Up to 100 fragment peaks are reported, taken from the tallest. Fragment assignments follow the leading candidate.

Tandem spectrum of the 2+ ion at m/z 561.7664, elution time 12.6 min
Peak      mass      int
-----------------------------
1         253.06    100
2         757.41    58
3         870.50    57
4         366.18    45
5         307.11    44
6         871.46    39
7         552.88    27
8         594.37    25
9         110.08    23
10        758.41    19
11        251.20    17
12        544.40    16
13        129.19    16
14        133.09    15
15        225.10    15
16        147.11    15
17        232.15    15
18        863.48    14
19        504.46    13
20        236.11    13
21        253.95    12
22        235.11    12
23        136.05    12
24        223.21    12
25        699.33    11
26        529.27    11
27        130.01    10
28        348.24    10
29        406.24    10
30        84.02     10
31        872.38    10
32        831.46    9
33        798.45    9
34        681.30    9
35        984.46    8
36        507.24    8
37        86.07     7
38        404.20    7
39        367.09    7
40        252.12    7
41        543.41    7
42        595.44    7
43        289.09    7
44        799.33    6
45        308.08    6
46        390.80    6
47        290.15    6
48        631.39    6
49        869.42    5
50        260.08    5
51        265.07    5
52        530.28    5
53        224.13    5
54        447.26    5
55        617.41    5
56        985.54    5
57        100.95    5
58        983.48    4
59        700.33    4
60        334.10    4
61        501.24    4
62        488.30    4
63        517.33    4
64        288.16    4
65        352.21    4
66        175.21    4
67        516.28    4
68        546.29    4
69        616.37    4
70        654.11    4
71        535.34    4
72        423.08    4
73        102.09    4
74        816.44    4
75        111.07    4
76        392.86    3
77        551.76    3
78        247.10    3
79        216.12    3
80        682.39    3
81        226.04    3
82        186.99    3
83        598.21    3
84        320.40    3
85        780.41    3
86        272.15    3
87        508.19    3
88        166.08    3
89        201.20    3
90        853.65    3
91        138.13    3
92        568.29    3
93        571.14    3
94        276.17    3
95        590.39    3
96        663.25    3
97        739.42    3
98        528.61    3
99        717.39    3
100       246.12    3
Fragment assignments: 86.07 immonium L/I; 110.08 immonium H; 129.19 y1-H2O+; 136.05 immonium Y; 147.11 y1+; 225.10 a2+; 235.11 b2-H2O+; 236.11 b2-NH3+; 253.06 b2+; 307.11 y2+; 348.24 b3-H2O+; 366.18 b3+; 367.09 b3+ isotope; 406.24 y3+; 501.24 a4+; 504.46 y8++; 507.24 y4+; 508.19 y4+ isotope; 529.27 b4+; 530.28 b4+ isotope; 552.88 p-H2O++; 594.37 y5+; 595.44 y5+ isotope; 598.21 b5-H2O+; 616.37 b5+; 699.33 b6-H2O+; 700.33 b6-H2O+ isotope; 717.39 b6+; 739.42 y6-H2O+; 757.41 y6+; 758.41 y6+ isotope; 798.45 b7-H2O+; 816.44 b7+; 870.50 y7+; 871.46 y7+ isotope
Proposed sequence: DHLYSTVC[+57.0215]K - 0.99
Modified residues: carbamidomethylation on C8; Precursor mass error: +0.6 ppm; Share of listed intensity explained: 64%; Backbone bonds with an ion: 8 of 8; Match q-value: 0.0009; From protein: Transforming growth factor beta-1-induced transcript 1 protein (TGFB1I1, O43294); Residues: 57-65; Neutral mass: 1121.518 Da; Residues the ladder does not order: none

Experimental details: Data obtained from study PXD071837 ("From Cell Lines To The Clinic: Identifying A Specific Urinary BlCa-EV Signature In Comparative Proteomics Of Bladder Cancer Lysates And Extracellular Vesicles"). Derived from Homo sapiens. Proteolysis: trypsin. The fragmentation method was HCD, and the measurements were made on Orbitrap Eclipse. Expect fragment mass errors of up to 0.5 m/z.